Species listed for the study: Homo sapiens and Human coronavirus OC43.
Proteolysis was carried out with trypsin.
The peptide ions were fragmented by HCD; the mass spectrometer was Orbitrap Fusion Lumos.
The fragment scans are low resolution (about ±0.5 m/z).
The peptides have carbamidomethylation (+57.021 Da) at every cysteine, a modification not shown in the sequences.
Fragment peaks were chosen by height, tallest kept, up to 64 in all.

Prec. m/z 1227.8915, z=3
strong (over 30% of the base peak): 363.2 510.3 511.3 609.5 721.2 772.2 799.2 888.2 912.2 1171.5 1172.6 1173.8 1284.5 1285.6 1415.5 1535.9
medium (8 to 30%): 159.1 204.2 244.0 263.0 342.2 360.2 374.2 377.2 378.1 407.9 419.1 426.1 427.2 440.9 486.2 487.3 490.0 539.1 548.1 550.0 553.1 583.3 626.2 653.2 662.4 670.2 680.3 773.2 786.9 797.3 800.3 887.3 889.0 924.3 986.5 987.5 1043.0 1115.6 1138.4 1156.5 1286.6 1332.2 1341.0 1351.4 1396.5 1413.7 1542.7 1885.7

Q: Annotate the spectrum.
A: y3 +TDK at 363.2; y4 +F at 510.3; y5 +V at 609.5; y6 +Y at 772.2; y7 +D at 887.3; y10 +GQV at 1171.5; y12 +EL at 1413.7; y13 +E at 1542.7; b2 +DF at 263.0; b3 +Y at 426.1; b5 +DE at 670.2; b6 +E at 799.2; b7 +I at 912.2; b12 at 1396.5; y2-H2O at 244.0; b9-NH3 at 1138.4; y8 or y17 2+ at 986.5; y11 or b23 2+ at 1284.5; y6 isotope at 773.2

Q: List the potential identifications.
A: DFYDEEINEGALVNTSDLNEELGQVDYVFTDK, confident, 99%

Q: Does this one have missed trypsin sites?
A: None were missed.

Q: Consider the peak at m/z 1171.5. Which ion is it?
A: The m/z 1171.5 peak is y10, meaning the last 10 residues (GQVDYVFTDK), charge 1+.

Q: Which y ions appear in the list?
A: y3, y4, y5, y6, y7, y10, y12 and y13.

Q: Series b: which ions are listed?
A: b2, b3, b5, b6, b7 and b12.